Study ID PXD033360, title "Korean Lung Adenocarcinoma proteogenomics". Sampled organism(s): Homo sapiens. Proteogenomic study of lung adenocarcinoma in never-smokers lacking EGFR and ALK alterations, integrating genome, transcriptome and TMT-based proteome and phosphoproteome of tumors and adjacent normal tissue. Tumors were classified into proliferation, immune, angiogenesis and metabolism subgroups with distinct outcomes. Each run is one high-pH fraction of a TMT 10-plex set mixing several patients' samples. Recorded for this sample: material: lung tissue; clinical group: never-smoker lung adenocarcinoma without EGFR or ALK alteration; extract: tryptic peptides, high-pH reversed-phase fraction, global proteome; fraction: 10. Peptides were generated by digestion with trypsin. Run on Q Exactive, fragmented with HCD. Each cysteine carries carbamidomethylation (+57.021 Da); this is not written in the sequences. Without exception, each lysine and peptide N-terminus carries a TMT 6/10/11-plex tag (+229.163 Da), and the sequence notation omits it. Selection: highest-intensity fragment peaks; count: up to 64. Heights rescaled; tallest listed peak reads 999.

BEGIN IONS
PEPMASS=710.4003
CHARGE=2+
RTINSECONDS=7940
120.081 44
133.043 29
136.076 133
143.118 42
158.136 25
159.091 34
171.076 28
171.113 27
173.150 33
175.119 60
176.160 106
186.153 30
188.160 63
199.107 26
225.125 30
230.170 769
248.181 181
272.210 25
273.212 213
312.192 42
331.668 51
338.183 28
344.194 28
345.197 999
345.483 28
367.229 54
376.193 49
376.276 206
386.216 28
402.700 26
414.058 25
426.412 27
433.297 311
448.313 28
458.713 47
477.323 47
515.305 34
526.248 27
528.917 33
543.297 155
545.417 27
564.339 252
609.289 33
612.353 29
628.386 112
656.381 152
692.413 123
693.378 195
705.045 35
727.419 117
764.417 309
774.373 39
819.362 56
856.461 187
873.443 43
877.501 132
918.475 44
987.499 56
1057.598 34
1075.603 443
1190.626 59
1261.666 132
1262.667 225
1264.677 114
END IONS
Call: DPTLAEMGK [99%]
PTMs: only the fixed ones; Monoisotopic mass: 1418.7845 Da; Matched intensity: 64%; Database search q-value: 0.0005; Neutral mass: 1418.786 Da; Cleavage: one end was not made by the enzyme; Residues the ladder does not order: P2-T3
Peak identities: 345.20: b1, 230.17: cleaved tag, 1075.60: y8, 433.30: y2, 764.42: y5, 564.34: y3, 376.28: y1, 693.38: y4, 856.46: b6, 543.30: b3, 656.38: b4, 877.50: y6, 727.42: b5, 628.39: a4, 987.50: b7, 312.19: int PTL, 1057.60: y8-H2O, 515.31: a3, 171.11: int PT-CO, 199.11: int PT